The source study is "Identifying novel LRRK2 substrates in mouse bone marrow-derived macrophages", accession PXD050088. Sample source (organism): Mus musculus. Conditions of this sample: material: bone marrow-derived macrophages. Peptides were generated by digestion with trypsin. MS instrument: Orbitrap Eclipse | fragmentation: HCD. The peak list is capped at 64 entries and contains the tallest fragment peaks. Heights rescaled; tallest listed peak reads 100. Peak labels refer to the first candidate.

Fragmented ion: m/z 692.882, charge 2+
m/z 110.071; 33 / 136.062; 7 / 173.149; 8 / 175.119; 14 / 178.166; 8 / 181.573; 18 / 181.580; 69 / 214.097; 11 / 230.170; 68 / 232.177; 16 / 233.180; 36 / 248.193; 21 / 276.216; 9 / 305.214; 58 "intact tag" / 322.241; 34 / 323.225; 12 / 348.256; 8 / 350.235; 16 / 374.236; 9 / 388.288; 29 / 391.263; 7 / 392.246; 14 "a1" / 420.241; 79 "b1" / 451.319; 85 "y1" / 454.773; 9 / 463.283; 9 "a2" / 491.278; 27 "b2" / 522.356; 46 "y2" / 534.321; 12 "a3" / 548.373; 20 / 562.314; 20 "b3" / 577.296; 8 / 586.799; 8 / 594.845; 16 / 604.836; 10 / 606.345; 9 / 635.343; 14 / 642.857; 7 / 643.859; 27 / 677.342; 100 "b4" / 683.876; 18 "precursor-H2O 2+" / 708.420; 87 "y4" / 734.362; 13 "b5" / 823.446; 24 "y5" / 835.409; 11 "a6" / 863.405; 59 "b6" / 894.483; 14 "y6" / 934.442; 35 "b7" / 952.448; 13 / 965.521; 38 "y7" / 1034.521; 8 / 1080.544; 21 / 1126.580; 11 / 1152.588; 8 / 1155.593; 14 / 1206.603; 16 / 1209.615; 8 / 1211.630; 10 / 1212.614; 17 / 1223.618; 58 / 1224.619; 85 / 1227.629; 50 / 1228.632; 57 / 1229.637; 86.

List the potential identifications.
[+304.2071]-DAADGEAK[+304.2071] (prob. 99%)

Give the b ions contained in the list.
b1, b2, b3, b4, b5, b6 and b7.

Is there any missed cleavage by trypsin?
No missed sites.